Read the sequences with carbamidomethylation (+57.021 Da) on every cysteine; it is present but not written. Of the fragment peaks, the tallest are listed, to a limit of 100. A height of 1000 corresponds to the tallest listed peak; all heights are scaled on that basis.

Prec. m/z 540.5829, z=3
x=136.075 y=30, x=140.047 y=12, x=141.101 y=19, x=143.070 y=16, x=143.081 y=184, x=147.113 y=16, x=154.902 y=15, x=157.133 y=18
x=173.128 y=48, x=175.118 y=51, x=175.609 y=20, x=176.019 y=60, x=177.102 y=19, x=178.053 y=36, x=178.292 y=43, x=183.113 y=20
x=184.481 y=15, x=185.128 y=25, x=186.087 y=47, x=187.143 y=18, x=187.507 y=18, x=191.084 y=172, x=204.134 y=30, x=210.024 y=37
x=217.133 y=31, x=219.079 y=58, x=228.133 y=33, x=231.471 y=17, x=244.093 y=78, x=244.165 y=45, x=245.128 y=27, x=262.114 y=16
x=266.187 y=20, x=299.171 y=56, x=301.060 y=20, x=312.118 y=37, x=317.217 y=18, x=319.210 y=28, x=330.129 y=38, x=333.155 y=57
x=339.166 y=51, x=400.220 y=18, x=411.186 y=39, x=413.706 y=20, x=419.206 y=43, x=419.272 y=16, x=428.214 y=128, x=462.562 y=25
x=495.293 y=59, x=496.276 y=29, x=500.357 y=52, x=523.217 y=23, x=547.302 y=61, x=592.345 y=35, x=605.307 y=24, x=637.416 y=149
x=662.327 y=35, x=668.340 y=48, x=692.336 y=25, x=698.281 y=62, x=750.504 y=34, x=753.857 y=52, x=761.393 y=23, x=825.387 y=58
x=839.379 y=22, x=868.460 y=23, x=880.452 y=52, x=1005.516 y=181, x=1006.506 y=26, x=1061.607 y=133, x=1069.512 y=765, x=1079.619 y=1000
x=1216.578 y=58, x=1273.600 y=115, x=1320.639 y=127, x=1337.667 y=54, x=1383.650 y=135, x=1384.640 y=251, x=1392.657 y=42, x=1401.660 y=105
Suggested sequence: SMQGFPFYDKPM[+15.9949]R
Probability correct: 99%
Alternative assignments: none close
PTMs: oxidation on M12
Error: -0.2 ppm
Bonds covered: 9 of 12
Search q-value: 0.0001
Protein match: U1 small nuclear ribonucleoprotein A (Snrpa, Q62189)
Position in protein: 77-89
Species: Mus musculus
Precursor neutral mass: 1618.727 Da
Order not shown by the fragments: S1-M2, P6-F7, P11-M12
Assignments: 136.075 Imm-Y, 175.118 y1, 191.084 a2, 219.079 b2, 333.155 internal QGF, 419.206 y3, 523.217 internal PFYD, 547.302 y4, 662.327 y5, 761.393 y6-CH4SO, 825.387 y6, 1005.516 y8-CH4SO, 1069.512 y8, 1216.578 y9, 1273.600 y10, 1337.667 y11-CH4SO, 1383.650 y11-H2O, 1384.640 y11-NH3, 1401.660 y11

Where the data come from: The sample analysed here came from Mus musculus. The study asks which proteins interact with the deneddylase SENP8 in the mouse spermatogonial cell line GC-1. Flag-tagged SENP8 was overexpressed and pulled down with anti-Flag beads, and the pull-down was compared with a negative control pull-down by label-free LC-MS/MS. Experimental condition: strain: GC-1 spermatogonial cell line; material: cell lysate; extract: anti-Flag immunoprecipitation, in-gel digest. Protease: trypsin. The measurements were made on Orbitrap Fusion Lumos. Fragment peaks have been charge-reduced to 1+ wherever their charge could be determined.